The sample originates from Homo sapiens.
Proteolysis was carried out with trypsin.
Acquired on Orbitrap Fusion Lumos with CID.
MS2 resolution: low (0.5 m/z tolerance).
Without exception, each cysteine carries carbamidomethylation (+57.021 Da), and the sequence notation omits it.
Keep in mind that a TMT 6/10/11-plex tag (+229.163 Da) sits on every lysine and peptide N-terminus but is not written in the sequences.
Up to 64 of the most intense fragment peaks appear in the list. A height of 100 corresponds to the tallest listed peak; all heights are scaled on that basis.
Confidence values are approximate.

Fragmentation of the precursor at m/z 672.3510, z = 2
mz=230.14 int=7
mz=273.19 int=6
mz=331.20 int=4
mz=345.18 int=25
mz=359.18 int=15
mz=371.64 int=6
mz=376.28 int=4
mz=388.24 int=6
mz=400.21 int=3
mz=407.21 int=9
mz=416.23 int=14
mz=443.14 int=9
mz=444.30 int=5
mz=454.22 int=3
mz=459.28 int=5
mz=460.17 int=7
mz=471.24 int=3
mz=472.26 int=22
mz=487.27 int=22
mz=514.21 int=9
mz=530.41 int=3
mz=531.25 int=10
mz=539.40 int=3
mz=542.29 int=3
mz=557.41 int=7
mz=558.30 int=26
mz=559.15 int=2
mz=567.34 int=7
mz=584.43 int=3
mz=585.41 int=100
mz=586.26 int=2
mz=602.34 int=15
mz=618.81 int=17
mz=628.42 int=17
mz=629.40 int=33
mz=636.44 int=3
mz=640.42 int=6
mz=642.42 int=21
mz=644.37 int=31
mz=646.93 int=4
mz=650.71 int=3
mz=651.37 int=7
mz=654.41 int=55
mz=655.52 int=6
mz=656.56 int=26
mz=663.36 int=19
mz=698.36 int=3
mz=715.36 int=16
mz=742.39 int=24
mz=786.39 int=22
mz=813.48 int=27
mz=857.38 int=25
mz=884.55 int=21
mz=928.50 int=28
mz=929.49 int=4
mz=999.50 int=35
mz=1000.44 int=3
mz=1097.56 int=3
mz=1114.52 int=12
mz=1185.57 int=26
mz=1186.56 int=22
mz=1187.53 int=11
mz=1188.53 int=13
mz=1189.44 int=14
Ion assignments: 460.17 [y4] | 531.25 [y5] | 602.34 [y6] | 715.36 [y7] | 786.39 [y8] | 857.38 [y9] | 928.50 [y10] | 999.50 [y11] | 345.18 [b1] | 416.23 [b2] | 487.27 [b3] | 558.30 [b4] | 629.40 [b5] | 742.39 [b6] | 813.48 [b7] | 884.55 [b8] | 443.14 [y4-NH3] | 514.21 [y5-NH3] | 698.36 [y7-NH3] | 388.24 [a2] | 459.28 [a3] | 530.41 [a4] | 663.36 [precursor-H2O^2] | 559.15 [b4 M+1] | 929.49 [y10 M+1] | 1000.44 [y11 M+1]
Peptide call: DAAAALAAMN(-nh3)GR 0.70